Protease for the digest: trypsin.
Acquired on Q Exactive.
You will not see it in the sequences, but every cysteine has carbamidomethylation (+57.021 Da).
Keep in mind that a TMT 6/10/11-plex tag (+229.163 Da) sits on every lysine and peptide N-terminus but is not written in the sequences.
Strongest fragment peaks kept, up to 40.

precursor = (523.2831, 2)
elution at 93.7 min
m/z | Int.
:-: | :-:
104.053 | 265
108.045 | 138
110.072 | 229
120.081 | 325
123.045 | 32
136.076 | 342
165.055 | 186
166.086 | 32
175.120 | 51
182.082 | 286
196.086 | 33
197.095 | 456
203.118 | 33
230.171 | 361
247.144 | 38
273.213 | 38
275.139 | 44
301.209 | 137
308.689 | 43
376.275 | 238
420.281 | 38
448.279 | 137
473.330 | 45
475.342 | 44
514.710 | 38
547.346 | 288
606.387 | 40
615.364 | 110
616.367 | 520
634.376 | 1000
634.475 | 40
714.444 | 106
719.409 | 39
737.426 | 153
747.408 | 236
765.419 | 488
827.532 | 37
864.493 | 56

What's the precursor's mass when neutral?
1044.552 Da, calculated as (m/z − 1.00728) × 2.

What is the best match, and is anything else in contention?
AFVSMVY 0.99

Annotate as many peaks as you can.
y1 at 182.082 | b1 at 301.209 | b2 at 448.279 | b3 at 547.346 | b4 at 634.376 | b5 at 765.419 | b6 at 864.493 | b4-H2O at 616.367 | b5-H2O at 747.408 | a1 at 273.213 | a2 at 420.281 | a4 at 606.387 | a5 at 737.426 | internal-FV at 247.144 | immonium M at 104.053 | immonium F at 120.081 | immonium Y at 136.076 | tag ion at 230.171

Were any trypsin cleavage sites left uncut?
Missed sites: 0.

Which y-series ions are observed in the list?
y1.

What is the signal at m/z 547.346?
m/z: 547.346 | Ion: b3 | Description: the first 3 residues (AFV), charge 1+